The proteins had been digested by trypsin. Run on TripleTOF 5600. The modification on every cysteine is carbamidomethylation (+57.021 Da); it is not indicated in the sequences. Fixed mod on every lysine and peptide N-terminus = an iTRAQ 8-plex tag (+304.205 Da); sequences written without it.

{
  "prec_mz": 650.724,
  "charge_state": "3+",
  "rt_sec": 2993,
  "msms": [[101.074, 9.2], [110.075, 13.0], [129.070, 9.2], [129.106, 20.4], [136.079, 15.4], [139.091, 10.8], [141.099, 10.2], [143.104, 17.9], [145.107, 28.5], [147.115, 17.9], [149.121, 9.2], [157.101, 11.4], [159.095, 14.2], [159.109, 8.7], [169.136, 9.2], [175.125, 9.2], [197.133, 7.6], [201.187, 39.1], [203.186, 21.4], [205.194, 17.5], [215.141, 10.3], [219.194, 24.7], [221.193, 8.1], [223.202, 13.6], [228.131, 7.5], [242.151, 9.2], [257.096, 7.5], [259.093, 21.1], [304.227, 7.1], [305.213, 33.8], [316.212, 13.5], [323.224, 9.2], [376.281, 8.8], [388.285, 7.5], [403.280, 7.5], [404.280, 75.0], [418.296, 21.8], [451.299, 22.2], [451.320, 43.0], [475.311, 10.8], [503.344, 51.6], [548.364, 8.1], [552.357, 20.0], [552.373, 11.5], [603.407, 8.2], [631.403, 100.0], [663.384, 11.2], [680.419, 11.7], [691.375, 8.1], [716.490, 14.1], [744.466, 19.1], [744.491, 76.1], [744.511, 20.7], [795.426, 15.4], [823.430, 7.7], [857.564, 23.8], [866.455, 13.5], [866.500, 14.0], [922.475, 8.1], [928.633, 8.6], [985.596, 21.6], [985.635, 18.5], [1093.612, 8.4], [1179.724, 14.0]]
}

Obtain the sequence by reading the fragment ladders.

The precursor sits at m/z 650.724 with charge 3+, so the neutral mass is 1949.150 Da.

From the C-terminus, the y series, with water plus one proton (19.018) as its origin:
y1 451.320: +432.302 = K(+304.21)
y2 552.373: +101.053 = T
y3 680.419: +128.046 = Q
y? 866.500: +186.081 = a gap, perhaps W, or A + D, or E + G, or S + V
y? 1093.612: +227.112 = a gap, perhaps L/I + N, or Q + V
Delta mass, final y ion to intact peptide (MH+): 856.55 = an open gap

b series from the N-terminal end, starting value H+ (1.007):
b1 404.280: +403.273 = V with the terminal +304.21
b2 503.344: +99.064 = V
b3 631.403: +128.059 = Q
b4 744.491: +113.088 = L/I
b5 857.564: +113.073 = L/I
b? 985.635: +128.071 = a gap, perhaps Q, or A + G

Between the cleavages of b 985.635 and y 866.500, by the precursor mass: 99.03 = V

These singly charged ions give only part of the sequence: VVQLL[128.071]V[186.081]QTK. L is written for L/I.

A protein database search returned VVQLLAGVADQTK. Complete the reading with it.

- AG: calculated 128.059, observed 128.071
- AD: calculated 186.064, observed 186.081
The peptide's calculated mass is 1949.177 Da.

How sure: 99%
Interpreted peaks: 242.151 LAG internal, 305.213 intact tag, 376.281 a1, 404.280 b1, 451.320 y1, 503.344 b2, 552.373 y2, 603.407 a3, 631.403 b3, 680.419 y3, 744.491 b4, 857.564 b5, 866.500 y5, 985.635 b7, 1093.612 y8